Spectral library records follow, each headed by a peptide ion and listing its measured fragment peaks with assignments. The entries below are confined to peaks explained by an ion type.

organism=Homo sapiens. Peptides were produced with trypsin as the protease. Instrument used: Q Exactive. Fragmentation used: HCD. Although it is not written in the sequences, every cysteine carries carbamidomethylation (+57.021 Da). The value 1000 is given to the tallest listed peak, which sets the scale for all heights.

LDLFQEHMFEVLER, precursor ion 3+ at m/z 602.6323
1189.562(135) y9+;
1060.518(178) y8+;
923.466(300) y7+;
847.403(380) y13++ iso1;
846.901(333) y13++;
792.428(248) y6+;
789.390(757) y12++;
732.851(501) y11++;
659.313(168) y10++;
645.355(132) y5+;
530.766(107) y8++;
516.314(218) y4+;
417.247(106) y3+;
342.202(125) b3+;
229.118(551) b2+;
201.123(582) a2+;
175.119(406) y1+;
120.081(776) immonium F;
110.071(1000) immonium H
Estimated confidence: 99%